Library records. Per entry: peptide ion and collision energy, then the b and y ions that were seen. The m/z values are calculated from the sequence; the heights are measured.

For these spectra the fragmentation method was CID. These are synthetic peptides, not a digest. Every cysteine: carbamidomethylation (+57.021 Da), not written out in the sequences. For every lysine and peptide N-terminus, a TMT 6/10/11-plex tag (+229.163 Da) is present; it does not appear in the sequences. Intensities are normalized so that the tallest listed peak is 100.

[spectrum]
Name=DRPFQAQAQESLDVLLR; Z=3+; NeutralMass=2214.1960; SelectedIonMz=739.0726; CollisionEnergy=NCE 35
"m/z","intensidad","asignación"
"288.203","3","y2"
"345.197","12","b1"
"364.737","3","y6++"
"373.213","3","b4++"
"401.287","7","y3"
"437.243","7","b5++"
"472.774","10","y8++"
"500.355","100","y4"
"501.298","31","b2"
"536.803","34","y9++"
"572.322","20","y10++"
"598.351","3","b3"
"615.382","17","y5"
"636.351","29","y11++"
"700.860","32","b10++"
"728.466","17","y6"
"744.376","8","b11++"
"745.419","8","b4"
"800.918","8","b12++"
"809.433","5","y14++"
"815.499","37","y7"
"857.960","8","y15++"
"858.431","100","b13++"
"873.478","5","b5"
"907.965","39","b14++"
"936.010","19","y16++"
"944.541","31","y8"
"964.507","31","b15++"
"1021.049","10","b16++"
"1072.600","24","y9"
"1143.611","24","b8"
"1271.669","5","b9"
"1342.733","3","y12"

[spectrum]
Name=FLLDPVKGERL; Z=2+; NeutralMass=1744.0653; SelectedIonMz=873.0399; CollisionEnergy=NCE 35
"m/z","intensidad","asignación"
"377.239","5","b1"
"474.267","1","y4"
"490.323","8","b2"
"514.327","18","y7++"
"603.407","5","b3"
"684.924","1","y10++"
"718.434","100","b4"
"729.442","1","b9++"
"807.493","34","b10++"
"815.486","2","b5"
"831.525","5","y5"
"914.555","5","b6"
"1027.646","89","y7"
"1142.673","4","y8"
"1255.757","3","y9"
"1368.841","3","y10"
"1457.877","2","b9"

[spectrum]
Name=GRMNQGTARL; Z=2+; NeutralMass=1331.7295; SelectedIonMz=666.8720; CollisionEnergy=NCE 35
"m/z","intensidad","asignación"
"359.240","5","y3"
"443.293","5","b2"
"523.274","5","b8++"
"523.780","2","y9++"
"601.325","100","b9++"
"645.368","24","y6"
"890.451","5","y8"
"974.504","2","b7"
"1045.541","2","b8"

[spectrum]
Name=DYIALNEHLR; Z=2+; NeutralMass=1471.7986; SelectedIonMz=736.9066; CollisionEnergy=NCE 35
"m/z","intensidad","asignación"
"288.203","6","y2"
"345.197","77","b1"
"391.219","2","y6++"
"425.262","61","y3"
"426.738","20","y7++"
"508.260","67","b2"
"554.305","11","y4"
"564.812","3","y9++"
"593.309","100","b8++"
"621.345","66","b3"
"649.851","34","b9++"
"668.347","24","y5"
"692.382","67","b4"
"781.432","27","y6"
"805.466","41","b5"
"852.469","79","y7"
"919.509","34","b6"
"965.553","44","y8"
"1048.551","87","b7"
"1128.616","63","y9"
"1185.610","20","b8"
"1298.694","20","b9"

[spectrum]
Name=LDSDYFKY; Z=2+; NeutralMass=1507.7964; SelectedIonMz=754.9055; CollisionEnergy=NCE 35
"m/z","intensidad","asignación"
"343.254","17","b1"
"425.239","1","y4++"
"458.281","47","b2"
"526.269","4","y6++"
"539.339","21","y2"
"545.313","23","b3"
"583.782","5","y7++"
"660.340","70","b4"
"664.369","100","b7++"
"686.407","13","y3"
"823.404","9","b5"
"849.471","67","y4"
"964.498","6","y5"
"970.472","10","b6"
"1051.530","45","y6"
"1166.557","24","y7"

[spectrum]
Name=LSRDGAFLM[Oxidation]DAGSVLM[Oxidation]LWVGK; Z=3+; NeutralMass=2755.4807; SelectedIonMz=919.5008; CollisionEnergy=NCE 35
"m/z","intensidad","asignación"
"351.211","12","b4++"
"376.276","29","y1"
"433.297","94","y2"
"532.366","76","y3"
"546.328","6","y7++"
"586.387","6","b3"
"618.834","6","b9++"
"676.348","65","b10++"
"701.414","24","b4"
"703.407","6","y11++"
"711.866","12","b11++"
"718.445","100","y4"
"740.377","12","b12++"
"783.893","18","b13++"
"829.473","12","b6"
"831.529","53","y5"
"833.427","94","b14++"
"834.439","12","y13++"
"889.969","59","b15++"
"890.981","29","y14++"
"963.487","65","b16++"
"964.515","18","y15++"
"976.541","6","b7"
"978.564","29","y6"
"1020.029","76","b17++"
"1028.544","12","y17++"
"1086.057","6","y18++"
"1089.625","6","b8"
"1091.648","29","y7"
"1113.068","65","b18++"
"1162.603","76","b19++"
"1164.108","35","y19++"
"1190.717","24","y8"
"1207.624","6","y20++"
"1236.661","6","b9"
"1351.688","6","b10"
"1405.807","24","y11"
"1665.847","6","b14"

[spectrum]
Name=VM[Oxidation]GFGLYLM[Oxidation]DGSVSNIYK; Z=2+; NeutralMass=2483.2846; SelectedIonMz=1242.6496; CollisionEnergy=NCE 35
"m/z","intensidad","asignación"
"376.276","4","y1"
"476.274","1","b2"
"539.339","8","y2"
"652.423","2","y3"
"680.364","2","b4"
"737.385","2","b5"
"766.466","3","y4"
"850.469","4","b6"
"853.498","9","y5"
"952.567","2","y6"
"1013.533","6","b7"
"1039.599","2","y7"
"1078.534","3","y17++"
"1096.620","44","y8"
"1126.617","5","b8"
"1211.647","100","y9"
"1273.652","1","b9"
"1358.682","4","y10"
"1388.679","13","b10"
"1471.766","3","y11"
"1631.801","2","b13"
"1634.830","2","y12"
"1804.935","2","y14"
"1945.960","2","b16"